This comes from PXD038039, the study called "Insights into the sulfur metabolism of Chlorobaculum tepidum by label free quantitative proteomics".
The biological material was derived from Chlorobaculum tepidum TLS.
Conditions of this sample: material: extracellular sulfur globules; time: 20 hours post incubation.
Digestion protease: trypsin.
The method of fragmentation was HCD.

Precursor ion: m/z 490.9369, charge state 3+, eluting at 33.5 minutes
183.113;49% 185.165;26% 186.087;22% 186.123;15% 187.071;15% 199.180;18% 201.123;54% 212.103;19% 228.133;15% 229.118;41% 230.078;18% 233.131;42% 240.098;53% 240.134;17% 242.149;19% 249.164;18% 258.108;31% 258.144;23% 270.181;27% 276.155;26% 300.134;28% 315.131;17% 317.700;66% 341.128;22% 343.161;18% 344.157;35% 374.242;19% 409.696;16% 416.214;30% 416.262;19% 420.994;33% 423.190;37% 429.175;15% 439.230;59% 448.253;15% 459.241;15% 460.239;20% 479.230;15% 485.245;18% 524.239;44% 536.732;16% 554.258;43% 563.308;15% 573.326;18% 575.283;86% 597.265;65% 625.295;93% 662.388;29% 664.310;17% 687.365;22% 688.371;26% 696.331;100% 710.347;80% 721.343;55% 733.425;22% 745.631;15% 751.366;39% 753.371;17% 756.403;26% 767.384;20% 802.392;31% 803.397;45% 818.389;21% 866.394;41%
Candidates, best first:
1) KKEYILAADTYR | probable
Modifications: none
Chemical formula: C67H107N17O20
Calculated monoisotopic mass: 1469.7878 Da
Cleavages seen: 5 of 11
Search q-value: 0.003
Source protein: Outer membrane lipoprotein BamD-like domain-containing protein (CT0017, Q8KGF1)
Residues: 165-176
Protein's organism: Chlorobaculum tepidum
Measured neutral mass: 1469.789 Da
Identified fragments:
439.230  y3
554.258  y4
625.295  y5
662.388  b5
696.331  y6